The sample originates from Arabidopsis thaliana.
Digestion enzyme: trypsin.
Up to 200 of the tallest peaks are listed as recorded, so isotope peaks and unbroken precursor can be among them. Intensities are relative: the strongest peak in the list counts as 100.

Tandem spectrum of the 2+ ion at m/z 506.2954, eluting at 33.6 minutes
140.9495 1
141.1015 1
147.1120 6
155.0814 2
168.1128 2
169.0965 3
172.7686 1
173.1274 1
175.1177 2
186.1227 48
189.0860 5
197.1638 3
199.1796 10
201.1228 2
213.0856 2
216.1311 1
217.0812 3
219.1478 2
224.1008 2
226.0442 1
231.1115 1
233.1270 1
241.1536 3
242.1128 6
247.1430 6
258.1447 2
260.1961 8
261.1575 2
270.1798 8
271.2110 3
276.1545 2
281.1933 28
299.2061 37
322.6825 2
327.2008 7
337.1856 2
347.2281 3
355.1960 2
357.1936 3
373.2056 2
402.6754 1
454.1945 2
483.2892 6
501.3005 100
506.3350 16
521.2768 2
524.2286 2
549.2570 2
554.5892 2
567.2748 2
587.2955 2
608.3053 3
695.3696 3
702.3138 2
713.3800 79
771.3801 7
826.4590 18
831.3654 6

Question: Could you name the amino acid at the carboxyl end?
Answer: Lysine (K)

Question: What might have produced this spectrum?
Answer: GKIPDPGSLK (near certain)

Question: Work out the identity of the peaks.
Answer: 147.1120 = y1+; 155.0814 = PG internal; 168.1128 = b2-H2O+; 169.0965 = b2-NH3+; 173.1274 = SL-CO internal; 186.1227 = b2+; 201.1228 = SL internal; 213.0856 = PD internal; 224.1008 = PGS-H2O internal; 242.1128 = PGS internal; 247.1430 = b5-H2O++; 258.1447 = GSL internal; 260.1961 = y2+; 271.2110 = a3+; 281.1933 = b3-H2O+; 299.2061 = b3+; 347.2281 = y3+; 355.1960 = PGSL internal; 357.1936 = y7++; 454.1945 = PDPGS internal; 483.2892 = y5-H2O+; 501.3005 = y5+; 567.2748 = PDPGSL internal; 695.3696 = y7-H2O+; 713.3800 = y7+; 826.4590 = y8+